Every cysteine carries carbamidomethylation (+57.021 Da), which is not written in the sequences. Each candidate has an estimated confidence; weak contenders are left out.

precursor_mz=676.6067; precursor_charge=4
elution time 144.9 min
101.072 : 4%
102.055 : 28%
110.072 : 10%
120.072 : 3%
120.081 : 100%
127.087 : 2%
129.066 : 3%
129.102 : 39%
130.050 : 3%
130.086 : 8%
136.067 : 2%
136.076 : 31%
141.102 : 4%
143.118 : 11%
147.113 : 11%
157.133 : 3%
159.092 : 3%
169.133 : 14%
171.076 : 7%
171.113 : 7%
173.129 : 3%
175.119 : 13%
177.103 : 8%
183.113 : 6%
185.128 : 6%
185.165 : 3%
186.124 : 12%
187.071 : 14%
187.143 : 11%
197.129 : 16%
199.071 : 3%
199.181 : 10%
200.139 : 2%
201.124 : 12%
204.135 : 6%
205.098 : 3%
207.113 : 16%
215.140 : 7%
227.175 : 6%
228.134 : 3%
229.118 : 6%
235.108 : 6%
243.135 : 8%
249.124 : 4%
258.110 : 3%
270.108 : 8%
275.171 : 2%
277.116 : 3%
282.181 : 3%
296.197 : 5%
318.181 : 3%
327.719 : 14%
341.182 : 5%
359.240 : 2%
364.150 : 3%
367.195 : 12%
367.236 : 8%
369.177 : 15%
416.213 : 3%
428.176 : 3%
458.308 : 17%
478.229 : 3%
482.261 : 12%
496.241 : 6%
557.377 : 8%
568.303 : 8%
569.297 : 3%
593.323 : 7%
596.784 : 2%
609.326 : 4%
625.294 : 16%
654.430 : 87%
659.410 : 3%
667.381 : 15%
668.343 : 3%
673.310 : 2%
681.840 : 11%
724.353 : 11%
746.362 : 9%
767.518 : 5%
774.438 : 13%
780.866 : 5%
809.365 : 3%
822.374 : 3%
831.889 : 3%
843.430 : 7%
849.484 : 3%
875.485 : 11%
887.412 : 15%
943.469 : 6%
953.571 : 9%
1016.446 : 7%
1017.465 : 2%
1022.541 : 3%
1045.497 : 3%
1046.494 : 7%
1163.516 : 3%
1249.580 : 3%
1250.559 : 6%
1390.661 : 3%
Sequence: KTFSHELSDFGLESTAGEIPVVAIR
Reliability: firm, 99%
Modified residues: none
Theoretical neutral mass: 2702.3915 Da
Share of listed intensity explained: 40%
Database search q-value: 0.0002
Taxon: Homo sapiens
Measured neutral mass: 2702.398 Da
Stretches of unproven order: K1-L7, S8-D9, S14-A16, G17-E18, A23-I24
Labelled peaks: imm F (120.081) | y6 (654.430) | imm E (102.055) | y4 (458.308) | b11++ (625.294) | y6++ (327.719) | y1 (175.119) | b12++ (681.840) | imm H (110.072) | b13++ (746.362) | y9 (953.571) | internal PVVA (367.236) | y5 (557.377) | b7 (843.430) | internal PVV (296.197) | b14-H2O++ (780.866) | y7 (767.518) | internal FGL (318.181) | b11 (1249.580) | b15-NH3++ (831.889) | b9 (1045.497) | internal AGE (258.110) | b10++ (596.784) | y3 (359.240)

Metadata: The study covers Homo sapiens and Mus musculus. Recorded for this sample: material: iPSC-derived cardiomyocytes; time: day 17 of differentiation; extract: mitochondria-enriched protein extract. The protease used was trypsin. The mass spectrometer was Q Exactive.